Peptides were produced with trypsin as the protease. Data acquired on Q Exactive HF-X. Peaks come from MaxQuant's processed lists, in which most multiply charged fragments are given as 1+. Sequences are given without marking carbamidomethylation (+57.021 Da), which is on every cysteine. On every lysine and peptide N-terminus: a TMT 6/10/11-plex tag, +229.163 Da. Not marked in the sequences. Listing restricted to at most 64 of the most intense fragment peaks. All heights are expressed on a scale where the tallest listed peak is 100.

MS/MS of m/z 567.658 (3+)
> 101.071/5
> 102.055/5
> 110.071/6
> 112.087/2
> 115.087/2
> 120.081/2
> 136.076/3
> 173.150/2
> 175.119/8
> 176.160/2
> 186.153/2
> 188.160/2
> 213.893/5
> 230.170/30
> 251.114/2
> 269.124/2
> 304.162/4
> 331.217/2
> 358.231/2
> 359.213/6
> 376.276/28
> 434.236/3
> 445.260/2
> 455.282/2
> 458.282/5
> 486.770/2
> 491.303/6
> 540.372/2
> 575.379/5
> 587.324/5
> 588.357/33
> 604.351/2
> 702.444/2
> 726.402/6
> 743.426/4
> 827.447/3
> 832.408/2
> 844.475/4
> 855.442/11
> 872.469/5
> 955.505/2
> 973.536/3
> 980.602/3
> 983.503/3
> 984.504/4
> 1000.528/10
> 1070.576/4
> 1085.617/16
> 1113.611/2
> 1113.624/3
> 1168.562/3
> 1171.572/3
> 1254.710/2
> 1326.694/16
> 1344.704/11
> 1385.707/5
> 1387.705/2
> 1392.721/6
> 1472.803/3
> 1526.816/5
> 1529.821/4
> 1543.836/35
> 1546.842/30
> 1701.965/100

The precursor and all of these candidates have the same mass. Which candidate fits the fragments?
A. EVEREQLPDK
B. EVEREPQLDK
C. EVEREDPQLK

A: EVEREQLPDK. Looking at matched b and y ions, we get 10 for A, 7 for B and 6 for C.

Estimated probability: 0.99
Peak identities: imm Q 101.071 | imm E 102.055 | imm R-NH3 112.087 | tag ion 230.170 | a(1) 331.217 | b(1) 359.213 | y(1) 376.276 | b(2) 458.282 | y(2) 491.303 | b(3) 587.324 | y(3) 588.357 | b(4)-NH3 726.402 | b(4) 743.426 | a(5) 844.475 | b(5)-NH3 855.442 | b(5) 872.469 | b(6)-NH3 983.503 | b(6) 1000.528 | a(7) 1085.617 | b(7) 1113.611